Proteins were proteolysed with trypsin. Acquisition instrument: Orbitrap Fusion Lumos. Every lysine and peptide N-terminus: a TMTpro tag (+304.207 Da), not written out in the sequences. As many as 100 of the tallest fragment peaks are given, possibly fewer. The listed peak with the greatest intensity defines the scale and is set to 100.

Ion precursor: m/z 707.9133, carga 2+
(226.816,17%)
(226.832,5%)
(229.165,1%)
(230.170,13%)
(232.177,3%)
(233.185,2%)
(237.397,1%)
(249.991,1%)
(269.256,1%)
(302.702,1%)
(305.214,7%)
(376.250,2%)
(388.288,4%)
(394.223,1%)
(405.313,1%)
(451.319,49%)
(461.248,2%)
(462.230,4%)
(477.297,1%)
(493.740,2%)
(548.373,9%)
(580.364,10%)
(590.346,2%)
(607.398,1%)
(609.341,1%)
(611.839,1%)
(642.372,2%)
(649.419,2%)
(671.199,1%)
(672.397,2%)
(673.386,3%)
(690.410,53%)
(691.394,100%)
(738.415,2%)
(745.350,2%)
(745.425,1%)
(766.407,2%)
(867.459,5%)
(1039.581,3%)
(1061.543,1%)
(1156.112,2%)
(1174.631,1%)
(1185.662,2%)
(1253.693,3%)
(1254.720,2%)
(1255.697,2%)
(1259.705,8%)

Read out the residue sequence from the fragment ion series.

The neutral mass of the precursor (m/z 707.9133, 2+) is 1413.812 Da.

y ladder, starting at 19.018 for water plus a proton, read from the C-terminus:
y1 451.319: +432.301 = K(+304.21)
y2 548.373: +97.054 = P
y3 649.419: +101.046 = T
y? 1039.581: +390.162 = a stretch that the mass alone does not identify
From the final y ion to the whole peptide (MH+): 375.24 = A with the terminal +304.21

b series from the N-terminal end, starting value H+ (1.007):
b1 376.250: +375.243 = A with the terminal +304.21
b2 477.297: +101.047 = T
b? 766.407: +289.110 = a stretch that the mass alone does not identify
b? 867.459: +101.052 = T
Subtract the last b ion from the whole peptide (MH+, less water): 529.35 = tentatively K(+304.21) + P, order unknown

The steps fix AT[gap 289.110]TPK, where a mass stands for residues that they leave open.

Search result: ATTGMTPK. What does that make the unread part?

The gap of 289.110 is TGM, calculated 289.110.
The peptide's calculated mass is 1413.815 Da.

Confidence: very strong, 98%
Peak labels:
y1	451.319
y2	548.373
y3	649.419
y7	1039.581
b1	376.250
b2	477.297
b5	766.407
b6	867.459
y6-NH3(2+)	461.248
a5	738.415
tag ion	305.214